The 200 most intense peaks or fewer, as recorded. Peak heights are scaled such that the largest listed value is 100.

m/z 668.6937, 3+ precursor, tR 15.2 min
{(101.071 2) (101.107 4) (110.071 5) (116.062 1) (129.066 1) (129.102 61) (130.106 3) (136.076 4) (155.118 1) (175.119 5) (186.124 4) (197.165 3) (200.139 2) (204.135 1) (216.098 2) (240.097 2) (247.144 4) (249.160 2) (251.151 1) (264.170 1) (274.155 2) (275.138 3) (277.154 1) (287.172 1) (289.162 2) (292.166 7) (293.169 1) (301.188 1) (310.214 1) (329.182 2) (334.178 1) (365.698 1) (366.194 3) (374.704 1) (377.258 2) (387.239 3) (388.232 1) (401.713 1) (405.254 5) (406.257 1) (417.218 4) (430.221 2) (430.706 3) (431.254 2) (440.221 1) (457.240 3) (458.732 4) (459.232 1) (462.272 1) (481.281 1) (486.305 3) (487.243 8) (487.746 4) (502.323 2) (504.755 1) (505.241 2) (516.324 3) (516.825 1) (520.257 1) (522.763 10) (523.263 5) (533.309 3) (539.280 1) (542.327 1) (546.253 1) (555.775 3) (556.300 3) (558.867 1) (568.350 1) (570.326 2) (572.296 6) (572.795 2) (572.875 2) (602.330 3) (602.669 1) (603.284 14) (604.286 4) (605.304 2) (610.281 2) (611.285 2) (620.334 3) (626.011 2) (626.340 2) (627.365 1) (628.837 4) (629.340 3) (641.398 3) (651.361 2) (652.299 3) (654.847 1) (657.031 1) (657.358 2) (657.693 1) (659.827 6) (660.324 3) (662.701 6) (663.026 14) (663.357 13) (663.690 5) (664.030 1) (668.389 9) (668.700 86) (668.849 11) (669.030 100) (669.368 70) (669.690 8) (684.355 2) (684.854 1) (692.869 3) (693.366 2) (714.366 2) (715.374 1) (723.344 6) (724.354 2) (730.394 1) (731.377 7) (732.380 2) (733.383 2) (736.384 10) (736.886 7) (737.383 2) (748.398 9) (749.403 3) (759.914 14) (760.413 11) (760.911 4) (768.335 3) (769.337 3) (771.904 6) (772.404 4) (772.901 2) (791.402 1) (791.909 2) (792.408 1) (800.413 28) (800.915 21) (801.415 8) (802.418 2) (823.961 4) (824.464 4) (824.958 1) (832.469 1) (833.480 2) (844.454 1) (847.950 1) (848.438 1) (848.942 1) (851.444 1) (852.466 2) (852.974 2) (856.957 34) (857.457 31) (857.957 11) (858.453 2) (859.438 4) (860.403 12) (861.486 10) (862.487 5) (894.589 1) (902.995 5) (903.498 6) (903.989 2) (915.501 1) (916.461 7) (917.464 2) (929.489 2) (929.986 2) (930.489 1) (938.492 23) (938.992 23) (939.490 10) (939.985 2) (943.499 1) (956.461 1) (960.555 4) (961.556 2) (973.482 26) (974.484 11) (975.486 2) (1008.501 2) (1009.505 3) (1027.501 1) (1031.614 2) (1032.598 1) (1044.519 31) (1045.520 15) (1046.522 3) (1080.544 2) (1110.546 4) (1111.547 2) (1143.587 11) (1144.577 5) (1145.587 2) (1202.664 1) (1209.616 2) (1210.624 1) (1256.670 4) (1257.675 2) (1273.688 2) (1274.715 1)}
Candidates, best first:
1. KYLGASQLVAGGGAKGEQGGR	99%
Elemental formula: C85H142N28O28
Matched intensity: 48%
From protein: Pseudouridine synthase (Amuc_0242, B2UMD6)
Organism: Akkermansia muciniphila
Order not fixed by the main ion series: G16-E17
Fragment matches:
856.96 → y19^2+
1044.52 → y12
857.46 → y19^2+ M+1
800.41 → y18^2+
973.48 → y11
938.99 → y20^2+ M+1
938.49 → y20^2+
800.92 → y18^2+ M+1
1045.52 → y12 M+1
603.28 → y6
1143.59 → y13
857.96 → y19^2+ M+2
974.48 → y11 M+1
522.76 → y12^2+
861.49 → b8
939.49 → y20^2+ M+2
736.38 → y16^2+
748.40 → b7
487.24 → y11^2+
801.42 → y18^2+ M+2
736.89 → y16^2+ M+1
292.17 → b2
916.46 → y10
731.38 → y7
572.30 → y13^2+
771.90 → y17^2+
175.12 → y1
405.25 → b3
862.49 → b8 M+1
523.26 → y12^2+ M+1
960.56 → b9
1256.67 → y14
604.29 → y6 M+1
487.75 → y11^2+ M+1
772.40 → y17^2+ M+1
859.44 → y9
136.08 → Y immonium
628.84 → y14^2+
458.73 → y10^2+
186.12 → internal KG
417.22 → y4
101.11 → a1
387.24 → b3-18
1046.52 → y12 M+2
366.19 → y7^2+
275.14 → b2-17
629.34 → y14^2+ M+1
533.31 → b5
692.87 → y15^2+
749.40 → b7 M+1
602.33 → b6-18
620.33 → b6
917.46 → y10 M+1
693.37 → y15^2+ M+1
249.16 → internal YL-28
216.10 → internal SQ
732.38 → y7 M+1
274.16 → b2-18
975.49 → y11 M+2
961.56 → b9 M+1
329.18 → internal SQL
1257.68 → y14 M+1
939.99 → y20^2+ M+3
572.80 → y13^2+ M+1
737.38 → y16^2+ M+2
772.90 → y17^2+ M+2
684.36 → y15-17^2+
929.49 → y20-18^2+
1273.69 → b14
791.91 → y18-17^2+
858.45 → y19^2+ M+3
929.99 → y20-18^2+ M+1
430.22 → y9^2+
377.26 → a3
733.38 → y7 M+2
101.07 → Q immonium
289.16 → y3
1027.50 → y12-17
848.94 → y19-17^2+ M+1
956.46 → y11-17
459.23 → y10^2+ M+1
848.44 → y19-17^2+
844.45 → b8-17
847.95 → y19-18^2+
365.70 → b7-18^2+
791.40 → y18-18^2+
684.85 → y15-17^2+ M+1
406.26 → b3 M+1
264.17 → a2
277.15 → internal YL
334.18 → internal YLG
792.41 → y18-17^2+ M+1
401.71 → y8^2+
730.39 → b7-18
462.27 → b4
930.49 → y20-18^2+ M+2
129.07 → internal GA
1202.66 → b13
293.17 → b2 M+1
374.70 → b7^2+
Probably co-isolated: KATGKPLVVHLHASQFDR [z=3] - b2 200.14, b3 301.19, b5 486.31, y6 723.34, y7 860.40, y9 1110.55, y10 1209.62

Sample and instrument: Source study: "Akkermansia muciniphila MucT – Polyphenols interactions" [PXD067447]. The biological source of the sample is Akkermansia muciniphila ATCC BAA-835. Peptides were generated by digestion with trypsin. The spectra come from Orbitrap Exploris 480, and fragmentation was by HCD.